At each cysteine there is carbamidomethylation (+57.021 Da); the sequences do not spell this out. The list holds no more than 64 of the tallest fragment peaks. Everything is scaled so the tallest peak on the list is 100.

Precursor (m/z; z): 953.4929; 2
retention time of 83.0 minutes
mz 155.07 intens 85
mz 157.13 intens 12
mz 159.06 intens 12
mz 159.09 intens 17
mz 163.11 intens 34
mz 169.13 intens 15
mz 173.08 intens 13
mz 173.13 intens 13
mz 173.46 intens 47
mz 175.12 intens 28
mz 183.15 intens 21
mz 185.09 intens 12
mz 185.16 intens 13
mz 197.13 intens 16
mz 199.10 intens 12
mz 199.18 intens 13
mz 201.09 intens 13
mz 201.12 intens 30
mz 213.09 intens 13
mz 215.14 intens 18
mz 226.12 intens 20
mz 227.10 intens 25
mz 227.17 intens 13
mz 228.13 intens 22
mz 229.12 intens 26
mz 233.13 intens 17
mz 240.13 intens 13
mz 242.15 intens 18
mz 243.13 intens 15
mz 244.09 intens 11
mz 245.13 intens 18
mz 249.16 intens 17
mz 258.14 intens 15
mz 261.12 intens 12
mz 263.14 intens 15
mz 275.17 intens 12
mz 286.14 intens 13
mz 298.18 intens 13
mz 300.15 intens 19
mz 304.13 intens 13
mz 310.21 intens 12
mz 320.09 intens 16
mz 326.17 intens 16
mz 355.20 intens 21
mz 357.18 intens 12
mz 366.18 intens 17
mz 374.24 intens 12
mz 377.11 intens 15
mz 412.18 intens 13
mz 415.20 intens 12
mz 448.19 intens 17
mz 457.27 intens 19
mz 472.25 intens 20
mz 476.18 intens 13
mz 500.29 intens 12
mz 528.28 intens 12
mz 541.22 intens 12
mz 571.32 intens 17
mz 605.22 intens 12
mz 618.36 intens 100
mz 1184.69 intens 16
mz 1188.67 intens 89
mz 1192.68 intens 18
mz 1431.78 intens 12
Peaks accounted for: 275.17 (y2+) | 374.24 (y3+) | 618.36 (y5+) | 1188.67 (y10+) | 320.09 (b3+) | 377.11 (b4+) | 476.18 (b5+) | 605.22 (b6+) | 258.14 (y2-NH3+) | 412.18 (b5-CH4SO+) | 541.22 (b6-CH4SO+) | 448.19 (a5+) | 286.14 (internal-GVE) | 304.13 (internal-M[Oxidation]GV) | 472.25 (internal-PFIN) | 571.32 (internal-PFINV)
Shortlist:
1) GDM[Oxidation]GVEIPFINVPFVQK: confident
PTMs: oxidation on M3
Molecular formula: C88H136N20O25S
Calculated mass: 1904.9706 Da
Explained intensity: 30%
Cleavages seen: 8 of 16
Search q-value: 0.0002
Precursor neutral mass: 1904.971 Da

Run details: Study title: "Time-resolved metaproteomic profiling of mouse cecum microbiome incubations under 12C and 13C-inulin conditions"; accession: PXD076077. Mouse cecal microbial communities were incubated anaerobically in diluted medium with inulin, either unlabeled or uniformly 13C-labeled, to trace substrate assimilation into proteins by proteomic stable isotope probing. Samples were taken over a 24-hour time course (0–24 h) with biological replicates and analysed by label-free metaproteomics. The digest was prepared with trypsin. The measurements used Orbitrap Fusion as the mass spectrometer and HCD for fragmentation.